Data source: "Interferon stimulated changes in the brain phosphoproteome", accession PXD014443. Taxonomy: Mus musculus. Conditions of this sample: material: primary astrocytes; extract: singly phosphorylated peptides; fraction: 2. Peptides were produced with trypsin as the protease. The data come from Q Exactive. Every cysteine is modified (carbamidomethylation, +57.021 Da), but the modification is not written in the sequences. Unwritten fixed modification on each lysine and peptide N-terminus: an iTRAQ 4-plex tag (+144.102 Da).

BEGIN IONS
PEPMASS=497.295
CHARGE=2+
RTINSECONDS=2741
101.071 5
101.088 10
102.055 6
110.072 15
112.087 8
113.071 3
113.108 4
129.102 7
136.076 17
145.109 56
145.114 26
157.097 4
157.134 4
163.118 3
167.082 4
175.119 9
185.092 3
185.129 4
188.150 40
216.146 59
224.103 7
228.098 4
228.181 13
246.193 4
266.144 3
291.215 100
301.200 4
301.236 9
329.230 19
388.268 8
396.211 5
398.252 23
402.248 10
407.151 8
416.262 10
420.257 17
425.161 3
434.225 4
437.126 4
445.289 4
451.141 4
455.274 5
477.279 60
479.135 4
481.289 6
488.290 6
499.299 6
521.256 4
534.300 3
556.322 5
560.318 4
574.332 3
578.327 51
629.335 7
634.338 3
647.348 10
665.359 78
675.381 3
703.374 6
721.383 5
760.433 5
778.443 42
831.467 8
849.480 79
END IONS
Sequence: ALSTGEK
ID confidence: 99%
Modified residues: only the fixed ones | Formula: C37[13C]6H76N10[15N]2O14 | Calculated monoisotopic mass: 992.5746 Da | Backbone bonds with an ion: 6 of 6 | From protein: Peptidyl-prolyl cis-trans isomerase A (Ppia, P17742) | Location: 38-44 | Order not shown by the fragments: none
Annotation: 291.215 -> y1+, 665.359 -> y5+, 477.279 -> y3+, 216.146 -> b1+, 145.109 -> tag ion, 578.327 -> y4+, 778.443 -> y6+, 188.150 -> a1+, 398.252 -> b3-H2O+, 329.230 -> b2+, 420.257 -> y2+, 402.248 -> y2-H2O+, 416.262 -> b3+, 647.348 -> y5-H2O+, 301.236 -> a2+, 388.268 -> a3+, 703.374 -> b6+, 488.290 -> prec-H2O++, 499.299 -> b4-H2O+, 102.055 -> imm. E, 556.322 -> b5-H2O+, 760.433 -> y6-H2O+, 560.318 -> y4-H2O+, 675.381 -> a6+, 574.332 -> b5+